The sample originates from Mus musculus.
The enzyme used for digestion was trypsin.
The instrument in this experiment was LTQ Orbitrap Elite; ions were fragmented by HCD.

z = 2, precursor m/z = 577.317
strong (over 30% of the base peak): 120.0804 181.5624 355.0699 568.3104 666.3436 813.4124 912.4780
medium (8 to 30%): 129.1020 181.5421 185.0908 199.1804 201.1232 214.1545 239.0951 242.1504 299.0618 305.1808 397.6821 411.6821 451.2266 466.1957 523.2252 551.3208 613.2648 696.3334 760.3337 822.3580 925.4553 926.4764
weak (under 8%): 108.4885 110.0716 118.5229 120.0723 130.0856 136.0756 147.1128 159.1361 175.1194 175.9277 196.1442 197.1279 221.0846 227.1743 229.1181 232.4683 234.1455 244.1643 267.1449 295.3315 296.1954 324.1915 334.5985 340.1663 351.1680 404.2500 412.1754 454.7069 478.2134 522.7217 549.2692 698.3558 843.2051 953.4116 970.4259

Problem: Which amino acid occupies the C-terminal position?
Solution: Lysine, symbol K.

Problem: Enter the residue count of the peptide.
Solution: Residue count: 10.

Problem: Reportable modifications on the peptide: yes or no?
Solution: No, none.

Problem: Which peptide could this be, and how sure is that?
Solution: QIVFDFVASK (99%)

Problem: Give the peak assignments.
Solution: 120.0804 is immonium F, 129.1020 is y1-H2O, 130.0856 is y1-NH3, 147.1128 is y1, 214.1545 is a2, 234.1455 is y2, 242.1504 is b2, 305.1808 is y3, 324.1915 is b3-NH3, 404.2500 is y4, 551.3208 is y5, 568.3104 is p-H2O 2+, 666.3436 is y6, 813.4124 is y7, 912.4780 is y8